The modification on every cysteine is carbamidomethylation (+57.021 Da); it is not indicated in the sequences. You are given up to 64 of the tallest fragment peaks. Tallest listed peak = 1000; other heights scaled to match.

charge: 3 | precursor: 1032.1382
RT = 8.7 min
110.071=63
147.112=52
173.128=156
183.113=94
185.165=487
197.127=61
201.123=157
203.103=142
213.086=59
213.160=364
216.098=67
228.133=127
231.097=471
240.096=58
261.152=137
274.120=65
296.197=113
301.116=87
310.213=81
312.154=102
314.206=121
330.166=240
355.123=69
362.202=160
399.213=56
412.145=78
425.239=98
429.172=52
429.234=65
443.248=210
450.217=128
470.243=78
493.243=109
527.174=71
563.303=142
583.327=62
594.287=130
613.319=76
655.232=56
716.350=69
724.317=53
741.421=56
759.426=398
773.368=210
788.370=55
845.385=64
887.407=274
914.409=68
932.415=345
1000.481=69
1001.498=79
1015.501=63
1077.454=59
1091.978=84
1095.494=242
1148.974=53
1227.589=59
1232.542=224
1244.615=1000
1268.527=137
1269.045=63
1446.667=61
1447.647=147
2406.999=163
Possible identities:
1. IVTEVQQDGQDFTWSQHYSGGHTMTNK (0.99)
PTMs: none; Calculated mass: 3093.3887 Da; Error: +1.3 ppm; Backbone bonds with an ion: 15 of 26; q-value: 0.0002; Precursor neutral mass: 3093.393 Da; Order not shown by the fragments: I1-V2, V5-Q7, D8-W14, S15-Q16, G21-H22
Peak identities: 110.071 is imm. H | 147.112 is y1 | 173.128 is internal VT-CO | 183.113 is internal VT-H2O | 185.165 is a2 | 201.123 is internal VT | 203.103 is internal TE-CO | 213.086 is internal TE-H2O | 213.160 is b2 | 216.098 is internal SQ | 228.133 is internal VQ | 231.097 is internal TE | 261.152 is y2 | 296.197 is b3-H2O | 312.154 is internal VTE-H2O | 314.206 is b3 | 330.166 is internal VTE | 362.202 is y3 | 425.239 is b4-H2O | 429.172 is internal QQDG | 429.234 is internal VTEV | 443.248 is b4 | 493.243 is y4 | 594.287 is y5 | 724.317 is y13^2 | 788.370 is y7 | 845.385 is y8 | 914.409 is y9-H2O | 932.415 is y9 | 1000.481 is b17^2 | 1095.494 is y10 | 1148.974 is y20^2 | 1232.542 is y11 | 1268.527 is y22-NH3^2 | 1447.647 is y13 | 2406.999 is y21-H2O

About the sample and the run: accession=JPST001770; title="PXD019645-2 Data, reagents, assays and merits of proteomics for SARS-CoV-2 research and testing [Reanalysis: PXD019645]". Protein digestion was performed with trypsin. Run on Orbitrap Fusion Lumos.